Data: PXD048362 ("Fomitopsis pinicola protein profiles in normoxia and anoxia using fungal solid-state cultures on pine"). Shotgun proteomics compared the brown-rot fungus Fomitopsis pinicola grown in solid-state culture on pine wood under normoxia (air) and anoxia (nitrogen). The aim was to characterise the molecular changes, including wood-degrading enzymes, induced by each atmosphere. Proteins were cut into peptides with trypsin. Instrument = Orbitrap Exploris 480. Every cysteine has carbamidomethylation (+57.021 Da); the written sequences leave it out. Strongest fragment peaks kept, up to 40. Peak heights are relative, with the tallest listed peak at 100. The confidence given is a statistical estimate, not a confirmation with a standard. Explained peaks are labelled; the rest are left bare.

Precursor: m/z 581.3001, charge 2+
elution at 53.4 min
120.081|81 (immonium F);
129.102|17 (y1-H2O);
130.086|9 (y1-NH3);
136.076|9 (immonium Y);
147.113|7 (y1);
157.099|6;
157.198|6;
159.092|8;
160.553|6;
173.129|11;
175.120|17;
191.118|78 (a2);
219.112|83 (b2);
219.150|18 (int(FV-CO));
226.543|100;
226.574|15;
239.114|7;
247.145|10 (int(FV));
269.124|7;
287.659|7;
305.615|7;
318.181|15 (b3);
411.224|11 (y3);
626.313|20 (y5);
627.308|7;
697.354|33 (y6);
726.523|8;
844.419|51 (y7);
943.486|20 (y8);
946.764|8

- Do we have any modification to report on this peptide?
  The answer is no.

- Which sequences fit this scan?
  AFVFASQYTK - very high, 99%

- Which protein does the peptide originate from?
  ARM repeat-containing protein (DAEQUDRAFT_721962, A0A165TFN8, Daedalea quercina), residues 497 to 506 (other genes whose proteins hold it: 1).

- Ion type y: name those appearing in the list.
  y1, y3, y5, y6, y7 and y8.

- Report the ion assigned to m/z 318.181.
  The ion observed at m/z 318.181 is b3. It represents the first 3 residues (AFV), charge 1+.